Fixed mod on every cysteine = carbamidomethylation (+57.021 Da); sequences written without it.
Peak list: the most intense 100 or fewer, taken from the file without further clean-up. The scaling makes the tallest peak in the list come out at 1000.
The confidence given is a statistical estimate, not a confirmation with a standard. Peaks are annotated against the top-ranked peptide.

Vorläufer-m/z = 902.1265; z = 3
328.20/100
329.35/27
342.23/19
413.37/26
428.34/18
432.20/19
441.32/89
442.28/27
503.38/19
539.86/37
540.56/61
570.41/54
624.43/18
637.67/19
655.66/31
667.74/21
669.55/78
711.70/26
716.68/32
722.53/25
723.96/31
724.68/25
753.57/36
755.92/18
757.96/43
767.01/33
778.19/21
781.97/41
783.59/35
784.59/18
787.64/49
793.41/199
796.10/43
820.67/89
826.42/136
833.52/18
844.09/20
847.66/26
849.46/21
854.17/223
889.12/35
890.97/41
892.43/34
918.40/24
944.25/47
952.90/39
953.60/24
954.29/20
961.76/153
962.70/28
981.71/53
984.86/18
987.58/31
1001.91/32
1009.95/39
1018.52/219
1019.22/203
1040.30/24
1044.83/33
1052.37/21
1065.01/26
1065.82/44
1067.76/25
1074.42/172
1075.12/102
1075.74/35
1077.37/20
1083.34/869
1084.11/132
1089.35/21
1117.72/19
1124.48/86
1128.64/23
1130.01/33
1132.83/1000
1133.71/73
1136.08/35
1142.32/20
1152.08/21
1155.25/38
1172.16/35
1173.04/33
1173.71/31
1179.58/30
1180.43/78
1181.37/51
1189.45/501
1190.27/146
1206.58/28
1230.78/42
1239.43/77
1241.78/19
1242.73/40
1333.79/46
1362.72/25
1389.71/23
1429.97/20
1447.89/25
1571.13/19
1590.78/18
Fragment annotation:
m/z 753.57: y7
m/z 987.58: y9
m/z 1173.71: y11
m/z 1333.79: y12
m/z 723.96: y13^2+
m/z 854.17: y15^2+
m/z 961.76: y17^2+
m/z 1018.52: y18^2+
m/z 1083.34: y19^2+
m/z 1132.83: y20^2+
m/z 1189.45: y21^2+
m/z 793.41: y21^3+
m/z 826.42: y22^3+
m/z 328.20: b3
m/z 441.32: b4
m/z 540.56: b5
m/z 669.55: b6
m/z 783.59: b7
m/z 442.28: b4 isotope
m/z 784.59: b7 isotope
Suggested sequence: DLVLVENQSPYLCVSSFHLAIDGK 0.99
Formula: C121H190N30O38S; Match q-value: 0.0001; Protein: Ubiquitin-like domain-containing protein (Tb03.48O8.680, Q582T9); Species: Trypanosoma brucei

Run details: In terms of species, the sample is from Trypanosoma brucei brucei TREU927. Reduction (TCEP), alkylation (iodoacetamide), Lys-C and trypsin digestion, Sep-Pak tC18 cleanup; LC-MS/MS on LTQ Orbitrap Elite, 120,000 resolution MS1, ion trap fragmentation. Experimental condition: strain: TREU927; material: affinity-purified mitoribosomal small subunit assembly intermediate. Proteolysis: trypsin. Measured on LTQ Orbitrap Elite. MS2 resolution: low (0.5 m/z tolerance).